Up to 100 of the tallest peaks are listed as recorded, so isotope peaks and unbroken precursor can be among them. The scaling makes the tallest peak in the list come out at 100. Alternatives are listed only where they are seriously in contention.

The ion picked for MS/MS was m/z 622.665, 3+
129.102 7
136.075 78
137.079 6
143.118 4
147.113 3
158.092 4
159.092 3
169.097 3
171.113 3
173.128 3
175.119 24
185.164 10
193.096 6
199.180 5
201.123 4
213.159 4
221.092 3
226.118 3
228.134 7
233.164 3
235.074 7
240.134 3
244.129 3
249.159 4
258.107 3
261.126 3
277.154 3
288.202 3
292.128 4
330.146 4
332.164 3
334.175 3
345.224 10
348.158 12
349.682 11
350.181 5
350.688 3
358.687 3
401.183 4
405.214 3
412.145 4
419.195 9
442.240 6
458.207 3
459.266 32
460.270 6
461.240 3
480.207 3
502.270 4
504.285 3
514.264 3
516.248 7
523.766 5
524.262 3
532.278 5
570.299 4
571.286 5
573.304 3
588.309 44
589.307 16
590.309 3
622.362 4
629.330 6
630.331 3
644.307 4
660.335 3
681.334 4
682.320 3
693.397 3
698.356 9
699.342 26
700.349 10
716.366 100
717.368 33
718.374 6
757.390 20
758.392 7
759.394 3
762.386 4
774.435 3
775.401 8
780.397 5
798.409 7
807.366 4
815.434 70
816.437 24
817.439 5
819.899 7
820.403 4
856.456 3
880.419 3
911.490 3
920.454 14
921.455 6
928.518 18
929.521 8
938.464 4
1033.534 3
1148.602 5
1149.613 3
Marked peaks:
136.075	imm(Y)
137.079	imm(Y) isotope
143.118	internal-AV-CO
158.092	y1-NH3+
171.113	internal-AV
173.128	a2+
175.119	y1+
185.164	internal-LV-CO
193.096	internal-GY-CO
201.123	b2+
213.159	internal-LV
221.092	internal-GY
228.134	internal-VQ
249.159	internal-YL-CO
258.107	internal-QE
277.154	internal-YL
288.202	y2+
292.128	internal-AGY
334.175	internal-GYL
345.224	y3+
348.158	internal-M(diox)LA
349.682	y6-H2O++
350.181	y6-H2O++ isotope
358.687	y6++
405.214	internal-AGYL
442.240	y4-NH3+
459.266	y4+
460.270	y4+ isotope
570.299	y5-H2O+
571.286	y5-NH3+
588.309	y5+
589.307	y5+ isotope
590.309	y5+ 2nd isotope
629.330	b6-H2O+
630.331	b6-H2O+ isotope
698.356	y6-H2O+
699.342	y6-NH3+
700.349	y6-NH3+ isotope
716.366	y6+
717.368	y6+ isotope
718.374	y6+ 2nd isotope
757.390	b8-H2O+
758.392	b8-H2O+ isotope
759.394	b8-H2O+ 2nd isotope
775.401	b8+
798.409	y7-NH3+
815.434	y7+
816.437	y7+ isotope
817.439	y7+ 2nd isotope
911.490	y8-NH3+
920.454	b9-H2O+
921.455	b9-H2O+ isotope
928.518	y8+
929.521	y8+ isotope
938.464	b9+
1033.534	b10-H2O+
1148.602	y10+
1149.613	y10+ isotope
Proposed peptide: ISM(diox)LAVAGYLVQENGIR [45%]

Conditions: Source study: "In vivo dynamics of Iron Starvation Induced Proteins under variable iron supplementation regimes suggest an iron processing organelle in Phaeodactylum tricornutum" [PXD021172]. Sample: Phaeodactylum tricornutum. Sample details: material: cells. The protease used was trypsin. MS used: Q Exactive Plus.